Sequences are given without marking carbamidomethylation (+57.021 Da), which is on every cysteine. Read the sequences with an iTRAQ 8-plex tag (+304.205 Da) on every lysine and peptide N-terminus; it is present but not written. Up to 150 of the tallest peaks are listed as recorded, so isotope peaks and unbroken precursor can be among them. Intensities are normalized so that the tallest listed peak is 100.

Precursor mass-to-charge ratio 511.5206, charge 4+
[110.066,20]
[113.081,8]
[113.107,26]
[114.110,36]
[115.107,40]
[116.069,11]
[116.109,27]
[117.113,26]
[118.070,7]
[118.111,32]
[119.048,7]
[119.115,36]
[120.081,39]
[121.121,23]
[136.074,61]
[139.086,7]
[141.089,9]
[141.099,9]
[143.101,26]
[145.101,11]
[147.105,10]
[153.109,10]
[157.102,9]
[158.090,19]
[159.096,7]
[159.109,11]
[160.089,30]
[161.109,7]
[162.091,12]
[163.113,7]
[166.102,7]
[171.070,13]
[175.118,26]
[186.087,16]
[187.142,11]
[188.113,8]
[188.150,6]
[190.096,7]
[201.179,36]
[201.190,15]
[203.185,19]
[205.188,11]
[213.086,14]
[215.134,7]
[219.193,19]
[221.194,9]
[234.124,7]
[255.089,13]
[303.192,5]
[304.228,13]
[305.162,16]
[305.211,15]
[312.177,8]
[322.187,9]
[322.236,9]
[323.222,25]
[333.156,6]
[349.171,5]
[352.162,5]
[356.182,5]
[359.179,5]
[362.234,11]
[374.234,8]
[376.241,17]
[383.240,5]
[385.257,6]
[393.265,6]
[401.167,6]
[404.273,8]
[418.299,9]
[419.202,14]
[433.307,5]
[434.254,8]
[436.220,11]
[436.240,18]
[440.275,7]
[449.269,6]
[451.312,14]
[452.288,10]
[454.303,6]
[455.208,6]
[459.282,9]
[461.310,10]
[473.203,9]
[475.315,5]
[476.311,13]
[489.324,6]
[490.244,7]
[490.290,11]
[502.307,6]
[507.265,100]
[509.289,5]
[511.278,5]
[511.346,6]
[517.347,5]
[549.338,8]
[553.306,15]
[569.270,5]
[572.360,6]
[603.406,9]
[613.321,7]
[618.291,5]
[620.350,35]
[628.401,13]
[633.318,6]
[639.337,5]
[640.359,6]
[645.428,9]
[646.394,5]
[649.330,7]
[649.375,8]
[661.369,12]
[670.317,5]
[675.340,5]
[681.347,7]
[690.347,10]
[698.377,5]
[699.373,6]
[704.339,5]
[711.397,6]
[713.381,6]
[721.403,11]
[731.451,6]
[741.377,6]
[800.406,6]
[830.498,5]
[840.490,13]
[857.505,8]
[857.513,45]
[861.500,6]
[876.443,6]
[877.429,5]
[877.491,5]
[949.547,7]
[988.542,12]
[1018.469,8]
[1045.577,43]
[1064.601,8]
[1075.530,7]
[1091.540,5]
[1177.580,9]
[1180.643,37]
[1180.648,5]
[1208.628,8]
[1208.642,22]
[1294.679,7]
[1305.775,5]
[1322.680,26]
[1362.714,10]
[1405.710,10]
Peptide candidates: {"ALRPDMGYNTLANFR": "almost certain"}
Modifications: only the fixed ones; Elemental formula: C83[13C]7H143N26[15N]O25S; Precursor error: -6.9 ppm; Matched intensity: 45%; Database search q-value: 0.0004; Residues the ladder does not order: P4-D5, A12-N13
Peaks accounted for: y1 (175.118); y2 (322.187); y4 (507.265); y5 (620.350); y6 (721.403); b1 (376.241); b2 (489.324); b3 (645.428); b3++ (323.222); b5 (857.513); b6 (988.542); b7 (1045.577); b8 (1208.642); b9 (1322.680); y1-NH3 (158.090); y2-NH3 (305.162); y3-NH3 (419.202); y4-NH3 (490.244); b3-NH3 (628.401); b5-NH3 (840.490); b10-H2O (1405.710); a8 (1180.643); a9 (1294.679); internal ANF (333.156); immonium Y (136.074); intact tag (305.211); reporter (113.107); reporter (114.110); reporter (115.107); reporter (116.109); reporter (117.113); reporter (118.111); reporter (119.115); reporter (121.121)

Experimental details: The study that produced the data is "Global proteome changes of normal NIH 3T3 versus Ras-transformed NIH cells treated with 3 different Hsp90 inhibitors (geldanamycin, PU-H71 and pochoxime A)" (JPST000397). This one is from Mus musculus. Recorded for this sample: material: cultured fibroblast cells; time: 24 h treatment; medium: DMEM with 10% fetal bovine serum; mixed in run: normal NIH-3T3 and Ras-transformed NIH-3T3 cells treated with vehicle (DMSO), geldanamycin, PU-H71 or pochoxime A. The sample was digested using trypsin. Measured on TripleTOF 5600.